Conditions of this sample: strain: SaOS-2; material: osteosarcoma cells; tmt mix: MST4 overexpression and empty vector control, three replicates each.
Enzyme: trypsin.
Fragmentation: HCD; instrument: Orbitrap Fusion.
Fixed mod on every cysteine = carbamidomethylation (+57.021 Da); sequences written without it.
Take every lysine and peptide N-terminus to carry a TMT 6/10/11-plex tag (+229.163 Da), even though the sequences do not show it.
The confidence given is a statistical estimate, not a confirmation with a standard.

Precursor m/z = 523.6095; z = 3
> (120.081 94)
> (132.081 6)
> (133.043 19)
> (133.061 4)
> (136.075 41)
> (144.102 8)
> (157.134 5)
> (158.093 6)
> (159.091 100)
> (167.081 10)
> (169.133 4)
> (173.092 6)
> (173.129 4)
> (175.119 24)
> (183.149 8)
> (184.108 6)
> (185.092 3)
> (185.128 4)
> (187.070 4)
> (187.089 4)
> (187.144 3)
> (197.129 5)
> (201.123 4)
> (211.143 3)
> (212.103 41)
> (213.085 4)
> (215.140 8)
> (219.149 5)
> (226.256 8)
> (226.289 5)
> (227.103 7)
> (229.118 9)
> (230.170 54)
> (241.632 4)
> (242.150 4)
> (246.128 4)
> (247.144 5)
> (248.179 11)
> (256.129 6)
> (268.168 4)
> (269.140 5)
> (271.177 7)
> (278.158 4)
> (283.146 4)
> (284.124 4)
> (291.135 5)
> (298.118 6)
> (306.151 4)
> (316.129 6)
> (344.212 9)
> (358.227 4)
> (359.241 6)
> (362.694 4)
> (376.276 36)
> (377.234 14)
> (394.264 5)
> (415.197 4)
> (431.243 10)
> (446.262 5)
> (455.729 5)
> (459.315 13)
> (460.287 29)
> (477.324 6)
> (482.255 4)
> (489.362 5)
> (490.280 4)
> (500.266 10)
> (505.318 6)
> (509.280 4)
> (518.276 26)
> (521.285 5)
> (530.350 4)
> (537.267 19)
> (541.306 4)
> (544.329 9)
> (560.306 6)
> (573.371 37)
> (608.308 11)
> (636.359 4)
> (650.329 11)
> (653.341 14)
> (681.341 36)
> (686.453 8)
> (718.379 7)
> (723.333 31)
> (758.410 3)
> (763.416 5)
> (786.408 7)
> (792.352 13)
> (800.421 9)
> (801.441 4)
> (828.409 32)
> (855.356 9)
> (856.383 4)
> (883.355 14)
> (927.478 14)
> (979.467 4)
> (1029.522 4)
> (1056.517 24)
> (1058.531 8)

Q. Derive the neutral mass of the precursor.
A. Applying (m/z − 1.00728) × 3 yields 1567.807 Da.

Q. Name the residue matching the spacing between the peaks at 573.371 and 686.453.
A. For a gap of 113.082, the match is leucine or isoleucine (L/I), with residue mass 113.084.

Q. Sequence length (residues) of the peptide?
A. It contains 11 residues.

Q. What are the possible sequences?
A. FCADCIITALR
Confidence: 99%
Other contenders: none

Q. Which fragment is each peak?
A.
imm(F): 120.081
imm(C(cam)): 133.043
y1-NH3: 158.093
y1: 175.119
tag ion: 230.170
y2-NH3: 271.177
y3: 359.241
b1: 377.234
y4: 460.287
a2: 509.280
b2: 537.267
y5: 573.371
b3: 608.308
y6: 686.453
b4: 723.333
b5: 883.355

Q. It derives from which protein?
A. E3 ubiquitin-protein ligase RING2 (RNF2, Q99496), residues 71 to 81.

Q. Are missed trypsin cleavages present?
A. The peptide contains none.

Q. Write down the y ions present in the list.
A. y1, y3, y4, y5 and y6.